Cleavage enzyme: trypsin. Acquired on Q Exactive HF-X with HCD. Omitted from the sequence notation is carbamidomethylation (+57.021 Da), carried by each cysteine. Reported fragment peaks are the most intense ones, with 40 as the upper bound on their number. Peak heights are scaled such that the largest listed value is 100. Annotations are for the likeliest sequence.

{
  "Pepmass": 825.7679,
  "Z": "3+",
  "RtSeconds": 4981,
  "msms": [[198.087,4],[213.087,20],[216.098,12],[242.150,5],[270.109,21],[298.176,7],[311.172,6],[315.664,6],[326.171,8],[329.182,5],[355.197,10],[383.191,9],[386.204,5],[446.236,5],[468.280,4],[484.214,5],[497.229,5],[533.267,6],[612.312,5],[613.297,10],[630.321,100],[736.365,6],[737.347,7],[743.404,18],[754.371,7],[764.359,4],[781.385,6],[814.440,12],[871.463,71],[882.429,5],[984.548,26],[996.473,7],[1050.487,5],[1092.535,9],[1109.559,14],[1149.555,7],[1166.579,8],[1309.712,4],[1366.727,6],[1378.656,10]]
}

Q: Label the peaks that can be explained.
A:
mz,ion
198.087,b2-H2O
213.087,internal PD
216.098,b2
242.150,internal IGA
270.109,internal GPD
298.176,internal LPS
311.172,b3-H2O
315.664,y6(2+)
326.171,internal PDI
329.182,b3
355.197,internal LPSG
383.191,internal LGPD
386.204,b4
446.236,y4
484.214,internal PSGNQ
533.267,y5
612.312,y6-H2O
613.297,y6-NH3
630.321,y6
736.365,b8-H2O
737.347,b8-NH3
743.404,y7
754.371,b8
814.440,y8
871.463,y9
882.429,b9
984.548,y10
996.473,b10
1092.535,b11-NH3
1109.559,b11
1149.555,b12-NH3
1166.579,b12
1309.712,y13
1366.727,y14
1378.656,b14

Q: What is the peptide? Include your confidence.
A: {"NTLGPDGVQNLGPDIIGALPSGNQK": 0.99}

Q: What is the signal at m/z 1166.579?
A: At m/z 1166.579: b12, corresponding to the first 12 residues (NTLGPDGVQNLG), charge 1+.